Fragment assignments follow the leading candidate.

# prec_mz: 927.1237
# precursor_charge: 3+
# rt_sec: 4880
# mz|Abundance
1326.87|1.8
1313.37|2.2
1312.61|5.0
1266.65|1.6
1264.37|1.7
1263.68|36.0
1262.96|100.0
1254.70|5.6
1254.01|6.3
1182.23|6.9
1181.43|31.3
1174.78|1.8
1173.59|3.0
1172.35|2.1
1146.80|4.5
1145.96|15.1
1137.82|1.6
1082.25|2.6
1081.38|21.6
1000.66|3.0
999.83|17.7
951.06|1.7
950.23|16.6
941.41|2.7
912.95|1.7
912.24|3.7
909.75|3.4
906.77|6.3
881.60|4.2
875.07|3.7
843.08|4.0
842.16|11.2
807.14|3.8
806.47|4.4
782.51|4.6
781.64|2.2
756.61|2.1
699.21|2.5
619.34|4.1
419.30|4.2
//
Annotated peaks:
y7+: 756.61
y12++: 699.21
y14++: 806.47
y15++: 842.16
y16++: 906.77
y17++: 950.23
y18++: 999.83
y19++: 1081.38
y20++: 1145.96
y21++: 1181.43
y22++: 1262.96
b3+: 419.30
b5+: 619.34
b6+: 782.51
b7+: 881.60
Candidate: [+57.0215]-VVYAEYVSEATNHPNYEKPIEAAK
Probability: 90%
Modifications: carbamidomethylation on the N-terminus; Precursor error: -0.3 ppm; Explained intensity: 69%; Protein: Thiol peroxidase (tpx, P80864); Position in protein: 140-163; Taxon: Bacillus subtilis; Measured neutral mass: 2778.349 Da; Residues the ladder does not order: V1-V2, T11-N12, H13-E17, K18-K24

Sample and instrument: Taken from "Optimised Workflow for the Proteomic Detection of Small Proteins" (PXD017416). Organism of origin: Bacillus subtilis subsp. subtilis str. 168. Recorded for this sample: strain: 168 trp+; material: cells; extract: trypsin digest; method: LTQ Orbitrap Elite, CID. Proteolysis: trypsin. Fragmentation: CID. Low-resolution MS/MS; allow 0.5 m/z on fragment masses.